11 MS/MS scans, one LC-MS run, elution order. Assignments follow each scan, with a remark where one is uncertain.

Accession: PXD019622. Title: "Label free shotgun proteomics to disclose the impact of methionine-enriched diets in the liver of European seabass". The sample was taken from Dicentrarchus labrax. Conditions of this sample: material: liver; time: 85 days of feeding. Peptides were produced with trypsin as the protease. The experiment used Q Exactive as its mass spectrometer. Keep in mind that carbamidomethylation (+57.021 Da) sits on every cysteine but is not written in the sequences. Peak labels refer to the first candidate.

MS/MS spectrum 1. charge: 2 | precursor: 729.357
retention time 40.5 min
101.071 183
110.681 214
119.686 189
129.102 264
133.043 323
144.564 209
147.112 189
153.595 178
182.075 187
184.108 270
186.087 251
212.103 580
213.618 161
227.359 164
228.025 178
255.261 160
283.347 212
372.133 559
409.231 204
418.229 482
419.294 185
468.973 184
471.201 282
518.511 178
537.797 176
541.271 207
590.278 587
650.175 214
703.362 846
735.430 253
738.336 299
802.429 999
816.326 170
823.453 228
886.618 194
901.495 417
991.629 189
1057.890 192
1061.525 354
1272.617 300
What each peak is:
129.102: y1-H2O
133.043: immonium C(cam)
147.112: y1
184.108: internal NP-CO
186.087: b2
212.103: internal NP
372.133: internal PNC
418.229: y4
471.201: internal PNCV
590.278: y6
703.362: y7
802.429: y8
901.495: y9
1061.525: y10
1272.617: y12
Best candidate: ANPNCVVIGDAAEK
How sure: firm
Not ruled out: none in contention
Formula: C60H100N18O22S | Cleavages seen: 8 of 13

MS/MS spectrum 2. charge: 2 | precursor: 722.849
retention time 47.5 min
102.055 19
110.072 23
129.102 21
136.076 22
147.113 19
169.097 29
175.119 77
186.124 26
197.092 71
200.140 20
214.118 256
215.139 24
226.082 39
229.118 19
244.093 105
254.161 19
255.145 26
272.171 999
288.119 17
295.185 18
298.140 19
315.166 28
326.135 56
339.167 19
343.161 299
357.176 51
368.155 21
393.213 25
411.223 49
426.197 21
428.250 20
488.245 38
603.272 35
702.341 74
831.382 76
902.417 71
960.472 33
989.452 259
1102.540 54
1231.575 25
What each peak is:
102.055: immonium E
175.119: y1
186.124: a2
197.092: b2-NH3
214.118: b2
226.082: internal NE-H2O
229.118: internal EV
244.093: internal NE
254.161: y2-H2O
255.145: y2-NH3
272.171: y2
288.119: internal SAE
315.166: a3
326.135: b3-NH3
339.167: internal NEI-H2O
343.161: b3
357.176: internal NEI
488.245: y4
603.272: y5
702.341: y6
831.382: y7
902.417: y8
989.452: y9
1102.540: y10
1231.575: y11
Best candidate: VNEISAEVDTDPR
How sure: firm
Not ruled out: none in contention
Formula: C59H97N17O25 | Cleavages seen: 10 of 12

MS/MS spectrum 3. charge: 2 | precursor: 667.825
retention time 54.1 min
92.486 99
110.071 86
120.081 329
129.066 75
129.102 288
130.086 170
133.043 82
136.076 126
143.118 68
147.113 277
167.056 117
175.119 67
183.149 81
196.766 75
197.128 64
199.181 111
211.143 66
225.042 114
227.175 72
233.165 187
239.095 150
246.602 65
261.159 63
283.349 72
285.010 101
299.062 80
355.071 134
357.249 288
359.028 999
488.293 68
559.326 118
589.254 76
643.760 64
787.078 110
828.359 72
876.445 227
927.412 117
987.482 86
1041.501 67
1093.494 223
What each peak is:
129.066: b2
129.102: y1-H2O
130.086: y1-NH3
133.043: immonium C(cam)
147.113: y1
357.249: y3
488.293: y4
559.326: y5
876.445: y8
1093.494: y10
Best candidate: AGLGCSTEAMPIK
How sure: firm
Not ruled out: none in contention
Formula: C55H95N15O19S2 | Cleavages seen: 7 of 12

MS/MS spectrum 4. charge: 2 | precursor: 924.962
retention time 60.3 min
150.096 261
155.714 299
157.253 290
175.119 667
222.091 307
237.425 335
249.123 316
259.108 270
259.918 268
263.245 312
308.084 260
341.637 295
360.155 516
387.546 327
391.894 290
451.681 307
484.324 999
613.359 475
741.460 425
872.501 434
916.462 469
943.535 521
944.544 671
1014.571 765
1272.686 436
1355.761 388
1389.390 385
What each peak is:
175.119: y1
249.123: a2
259.108: b2-H2O
360.155: b3-H2O
484.324: y4
613.359: y5
741.460: y6
872.501: y7
916.462: prec-NH3^2
943.535: y8
1014.571: y9
Best candidate: EFTAEQEAAMKEPIVR
How sure: good
Not ruled out: none in contention
Formula: C80H129N21O27S | Cleavages seen: 7 of 15

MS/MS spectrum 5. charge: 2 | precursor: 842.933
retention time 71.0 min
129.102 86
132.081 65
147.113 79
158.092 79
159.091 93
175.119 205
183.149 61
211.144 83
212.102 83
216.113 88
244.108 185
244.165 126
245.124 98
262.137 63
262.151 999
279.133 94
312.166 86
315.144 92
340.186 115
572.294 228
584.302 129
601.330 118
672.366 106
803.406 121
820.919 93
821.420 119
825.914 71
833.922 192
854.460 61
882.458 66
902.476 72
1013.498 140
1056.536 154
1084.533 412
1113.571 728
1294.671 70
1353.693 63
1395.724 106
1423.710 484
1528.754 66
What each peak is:
158.092: y1-NH3
159.091: immonium W
175.119: y1
183.149: internal PL-CO
211.144: internal PL
212.102: internal PN
216.113: a2
244.108: b2
245.124: y2-NH3
262.151: y2
315.144: b3
340.186: internal PLE
572.294: b5
584.302: y5-NH3
601.330: y5
672.366: y6
803.406: y7
833.922: prec-H2O^2
854.460: a8
882.458: b8
902.476: y8
1013.498: b9
1056.536: a10
1084.533: b10
1113.571: y10
1294.671: b12
1353.693: y12-NH3
1395.724: a13
1423.710: b13
Best candidate: GWATRPNVMAPLESR
How sure: firm
Not ruled out: none in contention
Formula: C73H117N23O21S | Cleavages seen: 10 of 14

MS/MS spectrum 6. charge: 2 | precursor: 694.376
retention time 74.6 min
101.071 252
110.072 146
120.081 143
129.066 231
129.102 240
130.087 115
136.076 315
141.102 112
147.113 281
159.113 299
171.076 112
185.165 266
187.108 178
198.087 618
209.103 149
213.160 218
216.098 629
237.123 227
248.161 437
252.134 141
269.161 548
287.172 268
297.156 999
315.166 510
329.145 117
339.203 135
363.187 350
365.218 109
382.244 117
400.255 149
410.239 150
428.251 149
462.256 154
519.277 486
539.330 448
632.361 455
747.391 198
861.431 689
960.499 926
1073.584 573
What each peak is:
101.071: a2
129.066: b2
129.102: y1-H2O
130.087: y1-NH3
147.113: y1
159.113: internal SV-CO
185.165: internal VI-CO
187.108: internal SV
198.087: b3-H2O
213.160: internal VI
216.098: b3
248.161: y2
287.172: a4
297.156: b4-H2O
315.166: b4
329.145: internal VND
363.187: y3
400.255: a5
410.239: b5-H2O
428.251: b5
462.256: y4
519.277: y5
632.361: y6
747.391: y7
861.431: y8
960.499: y9
1073.584: y10
Best candidate: GASVIVNDLGVDTK
How sure: firm
Not ruled out: none in contention
Formula: C59H102N16O22 | Cleavages seen: 12 of 13

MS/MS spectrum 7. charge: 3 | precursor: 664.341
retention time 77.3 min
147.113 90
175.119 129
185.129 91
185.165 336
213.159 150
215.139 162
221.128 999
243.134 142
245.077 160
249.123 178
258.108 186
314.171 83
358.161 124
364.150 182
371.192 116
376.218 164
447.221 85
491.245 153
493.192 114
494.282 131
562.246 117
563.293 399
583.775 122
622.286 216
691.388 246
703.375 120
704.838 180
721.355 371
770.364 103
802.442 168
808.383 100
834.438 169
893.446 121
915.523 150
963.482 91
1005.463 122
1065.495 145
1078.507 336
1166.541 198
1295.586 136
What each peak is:
175.119: y1
185.165: a2
213.159: b2
371.192: internal LQE
563.293: y5
583.775: y11^2
691.388: y6
704.838: y13^2
893.446: y8
1065.495: y10
1166.541: y11
1295.586: y12
Best candidate: VLQEILETGDSDKPSGFR
How sure: firm
Not ruled out: none in contention
Formula: C86H139N23O31 | Cleavages seen: 9 of 17
Probable second peptide in the scan: TFDEIVMDTQK [z=2] - y1 147.113, b2 249.123, b3 364.150, y3 376.218, y4 491.245, b4 493.192, y5 622.286, y6 721.355, y7 834.438, y8 963.482, y9 1078.507

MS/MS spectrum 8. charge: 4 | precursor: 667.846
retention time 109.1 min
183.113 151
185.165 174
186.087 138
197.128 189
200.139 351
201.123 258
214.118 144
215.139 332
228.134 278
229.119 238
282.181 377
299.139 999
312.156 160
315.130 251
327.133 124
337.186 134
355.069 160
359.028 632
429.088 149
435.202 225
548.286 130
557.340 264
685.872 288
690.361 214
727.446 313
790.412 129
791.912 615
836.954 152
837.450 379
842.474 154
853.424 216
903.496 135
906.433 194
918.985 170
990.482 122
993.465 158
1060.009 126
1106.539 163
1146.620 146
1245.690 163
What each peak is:
548.286: y5
690.361: y7
790.412: b15^2
853.424: y8
990.482: y9
Best candidate: GIPALVSMLDNPNKEVHYAACGALK
How sure: tentative
Not ruled out: ELSVQLGMLDPDERDKDGLPLTAR (speculative)

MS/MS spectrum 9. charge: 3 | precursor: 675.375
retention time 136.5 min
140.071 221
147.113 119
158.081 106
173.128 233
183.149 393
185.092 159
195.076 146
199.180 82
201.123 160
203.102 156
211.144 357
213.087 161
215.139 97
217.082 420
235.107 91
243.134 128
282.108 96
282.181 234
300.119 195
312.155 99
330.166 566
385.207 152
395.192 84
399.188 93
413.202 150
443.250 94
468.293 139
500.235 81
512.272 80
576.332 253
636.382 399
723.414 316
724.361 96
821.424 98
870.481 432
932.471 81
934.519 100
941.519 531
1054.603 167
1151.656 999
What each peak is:
147.113: y1
183.149: internal LP-CO
185.092: internal SP
201.123: y2-NH3
203.102: a2
211.144: internal LP
213.087: b2-H2O
215.139: internal EL-CO
217.082: internal SE
235.107: internal FS
243.134: internal EL
282.181: internal PLA
300.119: b3-H2O
312.155: internal LSE-H2O
330.166: internal LSE
413.202: b4-H2O
443.250: internal LSEL
468.293: y4
500.235: b5-H2O
576.332: y11^2
636.382: y6
723.414: y7
870.481: y8
941.519: y9
1054.603: y10
1151.656: y11
Best candidate: ETSLSELLPLAFSPAHLAK
How sure: good
Not ruled out: none in contention
Formula: C93H150N22O28 | Cleavages seen: 8 of 18

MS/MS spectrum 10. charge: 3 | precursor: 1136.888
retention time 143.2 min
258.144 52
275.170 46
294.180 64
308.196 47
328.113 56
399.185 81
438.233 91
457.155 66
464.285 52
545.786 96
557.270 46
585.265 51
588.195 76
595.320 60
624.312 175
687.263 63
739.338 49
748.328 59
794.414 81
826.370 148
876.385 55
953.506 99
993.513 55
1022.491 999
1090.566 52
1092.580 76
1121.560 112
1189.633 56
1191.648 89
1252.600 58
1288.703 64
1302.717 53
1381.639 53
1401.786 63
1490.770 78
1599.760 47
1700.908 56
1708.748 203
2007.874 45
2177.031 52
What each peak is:
258.144: y2-NH3
275.170: y2
294.180: internal PPV
308.196: b3
328.113: internal PDD
399.185: internal PVSD
438.233: y3
457.155: internal PDDE
464.285: b5
585.265: internal PVSDW
588.195: internal PDDEM
624.312: y4
687.263: internal PDDEMV
739.338: y5
748.328: internal PVSDWY
826.370: y6
1022.491: y8
1121.560: y9
1252.600: y10
1302.717: b12
1381.639: y11
1401.786: b13
1599.760: y28^2
1700.908: b16
1708.748: y14
2007.874: y17
Best candidate: LPPVGLNFIDHVVGNQPDDEMVPVSDWYQK
How sure: firm
Not ruled out: none in contention
Formula: C155H230N38O47S | Cleavages seen: 15 of 29

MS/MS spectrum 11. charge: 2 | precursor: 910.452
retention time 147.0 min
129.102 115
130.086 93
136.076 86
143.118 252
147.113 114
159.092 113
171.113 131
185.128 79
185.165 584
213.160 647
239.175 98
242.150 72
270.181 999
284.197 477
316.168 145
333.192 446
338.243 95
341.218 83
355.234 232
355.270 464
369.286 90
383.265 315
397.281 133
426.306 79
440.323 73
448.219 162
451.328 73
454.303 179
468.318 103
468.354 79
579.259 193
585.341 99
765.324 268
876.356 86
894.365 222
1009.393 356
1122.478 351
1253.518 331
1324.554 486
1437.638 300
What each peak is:
129.102: y1-H2O
130.086: y1-NH3
143.118: internal LG-CO
147.113: y1
159.092: immonium W
171.113: internal LG
185.128: internal LA
185.165: a2
213.160: b2
270.181: b3
284.197: internal LGI
316.168: y2-NH3
333.192: y2
355.234: internal GILA
355.270: a4
383.265: b4
397.281: internal LGIL
448.219: y3
579.259: y4
765.324: y6
876.356: y7-H2O
894.365: y7
1009.393: y8
1122.478: y9
1253.518: y10
1324.554: y11
1437.638: y12
Best candidate: VLGILAMIDEGEMDWK
How sure: firm
Not ruled out: none in contention
Formula: C81H130N18O25S2 | Cleavages seen: 13 of 15